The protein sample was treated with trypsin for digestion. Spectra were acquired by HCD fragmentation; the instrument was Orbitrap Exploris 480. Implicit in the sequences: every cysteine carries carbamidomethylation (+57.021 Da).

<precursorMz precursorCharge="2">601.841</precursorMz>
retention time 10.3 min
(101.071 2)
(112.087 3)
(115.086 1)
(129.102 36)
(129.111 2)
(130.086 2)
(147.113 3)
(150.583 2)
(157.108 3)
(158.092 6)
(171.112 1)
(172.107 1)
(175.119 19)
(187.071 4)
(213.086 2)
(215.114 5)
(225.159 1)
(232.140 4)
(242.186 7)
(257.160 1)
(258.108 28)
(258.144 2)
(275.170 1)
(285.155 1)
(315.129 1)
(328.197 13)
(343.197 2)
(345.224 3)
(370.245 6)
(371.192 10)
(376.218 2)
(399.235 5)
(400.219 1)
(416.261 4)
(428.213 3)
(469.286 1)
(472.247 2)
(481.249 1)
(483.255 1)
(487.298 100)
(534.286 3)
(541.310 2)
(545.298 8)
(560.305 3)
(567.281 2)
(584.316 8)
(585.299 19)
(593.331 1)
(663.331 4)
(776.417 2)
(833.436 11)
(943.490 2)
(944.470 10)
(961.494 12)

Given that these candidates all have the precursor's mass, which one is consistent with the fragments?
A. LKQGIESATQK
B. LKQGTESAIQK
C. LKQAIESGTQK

A, LKQGIESATQK. b and y ions matched in the spectrum: 12 for A, 9 for B and 9 for C.

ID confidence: 0.99
What each peak is:
101.071 → imm(Q)
129.102 → y_1-H2O
130.086 → y_1-NH3
147.113 → y_1
225.159 → b_2-NH3
242.186 → b_2
257.160 → y_2-H2O
258.144 → y_2-NH3
275.170 → y_2
370.245 → b_3
376.218 → y_3
428.213 → internal QGIE
472.247 → y_9-H2O 2+
481.249 → y_9 2+
534.286 → y_5
545.298 → y_10 2+
593.331 → p-NH3 2+
663.331 → y_6
776.417 → y_7
833.436 → y_8
943.490 → y_9-H2O
944.470 → y_9-NH3
961.494 → y_9